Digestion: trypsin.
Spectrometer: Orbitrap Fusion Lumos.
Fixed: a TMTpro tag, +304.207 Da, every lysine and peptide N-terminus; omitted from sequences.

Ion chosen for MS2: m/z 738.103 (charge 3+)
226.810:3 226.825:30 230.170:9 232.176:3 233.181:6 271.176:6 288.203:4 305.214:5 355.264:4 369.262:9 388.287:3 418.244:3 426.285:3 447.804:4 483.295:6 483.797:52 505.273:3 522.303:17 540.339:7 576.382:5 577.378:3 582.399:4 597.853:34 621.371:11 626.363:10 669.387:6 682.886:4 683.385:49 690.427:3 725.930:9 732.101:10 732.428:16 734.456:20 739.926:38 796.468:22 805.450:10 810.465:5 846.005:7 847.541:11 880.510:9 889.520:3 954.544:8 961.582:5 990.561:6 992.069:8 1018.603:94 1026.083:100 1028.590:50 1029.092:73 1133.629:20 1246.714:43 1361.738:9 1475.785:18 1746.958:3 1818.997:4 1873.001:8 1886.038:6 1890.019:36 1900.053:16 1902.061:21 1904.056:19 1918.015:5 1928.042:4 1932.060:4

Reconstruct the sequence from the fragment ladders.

Given a precursor m/z of 738.103 and a charge of 3+, the neutral mass equals 2211.287 Da.

y ions, from the C-terminus, starting at water plus a proton (19.018):
y2 288.203: +269.185 = a gap, perhaps L/I + R
y4 522.303: +234.100 = a gap, perhaps A + Y, or F + S, or H + P
y5 621.371: +99.068 = V
y6 734.456: +113.085 = L/I
y7 847.541: +113.085 = L/I
y8 961.582: +114.041 = N
y9 1018.603: +57.021 = G
y10 1133.629: +115.026 = D
y11 1246.714: +113.085 = L/I
y12 1361.738: +115.024 = D
y13 1475.785: +114.047 = N
Final y -> MH+: 736.51 = K(+304.21) with the terminal +304.21

Reading, N- to C-terminus: KNDLDGNLLV[gap 234.100][gap 269.185] (unresolved stretches are given as masses). Each L may be isoleucine.

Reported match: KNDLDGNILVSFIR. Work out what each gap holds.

- SF: calculated 234.100, observed 234.100
- IR: calculated 269.185, observed 269.185
Total: 2211.287 Da calculated, 2211.287 Da from the precursor.

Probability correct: 99%
Fragment matches: 271.176 is y(2)-NH3, 288.203 is y(2), 305.214 is whole tag, 369.262 is b(1)++, 418.244 is y(3)-NH3, 426.285 is b(2)++, 483.797 is b(3)++, 505.273 is y(4)-NH3, 522.303 is y(4), 540.339 is b(4)++, 597.853 is b(5)++, 621.371 is y(5), 626.363 is b(6)++, 683.385 is b(7)++, 732.101 is prec-H2O+++, 732.428 is prec-NH3+++, 734.456 is y(6), 739.926 is b(8)++, 796.468 is b(9)++, 846.005 is b(10)++, 847.541 is y(7), 880.510 is b(11)-H2O++, 889.520 is b(11)++, 954.544 is b(12)-NH3++, 961.582 is y(8), 1018.603 is y(9), 1133.629 is y(10), 1246.714 is y(11), 1361.738 is y(12), 1475.785 is y(13)